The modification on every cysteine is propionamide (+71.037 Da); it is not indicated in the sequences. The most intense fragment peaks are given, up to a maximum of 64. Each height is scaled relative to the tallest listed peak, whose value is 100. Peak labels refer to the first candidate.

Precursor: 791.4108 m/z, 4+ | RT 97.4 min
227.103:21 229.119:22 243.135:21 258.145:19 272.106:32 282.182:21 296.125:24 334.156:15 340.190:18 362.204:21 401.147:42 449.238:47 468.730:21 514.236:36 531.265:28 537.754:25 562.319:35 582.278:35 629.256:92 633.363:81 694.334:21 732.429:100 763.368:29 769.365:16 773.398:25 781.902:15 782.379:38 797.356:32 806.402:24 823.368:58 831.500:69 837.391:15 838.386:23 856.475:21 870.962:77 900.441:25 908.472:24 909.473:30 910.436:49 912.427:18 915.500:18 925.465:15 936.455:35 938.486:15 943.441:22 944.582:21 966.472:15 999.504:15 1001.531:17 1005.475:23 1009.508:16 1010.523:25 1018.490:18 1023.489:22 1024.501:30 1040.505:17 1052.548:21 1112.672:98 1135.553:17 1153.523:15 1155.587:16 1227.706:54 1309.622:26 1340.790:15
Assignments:
ion	m/z
y3	362.20
y4	449.24
y5	562.32
y6	633.36
y7	732.43
y8	831.50
y9	944.58
y11	1112.67
y12	1227.71
y13	1340.79
y16^2	870.96
b5	531.27
b6	694.33
b7	823.37
b8	936.46
b9	1023.49
b13	1309.62
y2-17	258.15
b5-17	514.24
b9-18	1005.48
internal-ID	229.12
internal-EL	243.14
internal-PC	272.11
internal-PAL	282.18
Proposed peptide: VAM[+15.9949]NVYELSSAAGLPCEIDPALVVALSSQK - high
Mods: oxidation on M3
Formula: C138H228N34O46S2
Mass error: +4.8 ppm
Matched intensity: 50%
Bond coverage: 17 of 29
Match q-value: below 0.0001
Protein: Nck-associated protein 1 (NCKAP1, Q9Y2A7)
Organism: Homo sapiens
Precursor neutral mass: 3161.614 Da

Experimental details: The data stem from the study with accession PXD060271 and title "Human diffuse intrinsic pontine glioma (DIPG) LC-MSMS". Species: Homo sapiens. The study examines how H3.3K27M oncohistones drive CREB5/ID1 expression to sustain stem-like states in diffuse intrinsic pontine glioma (DIPG) cells, and how CREB5 works with the chromatin remodeler BRG1. This dataset is an anti-Flag immunoprecipitation mass spectrometry experiment in DIPG cells, comparing a Flag-tagged bait with an empty vector control. Digestion was done with trypsin. Measured on Q Exactive HF (HCD).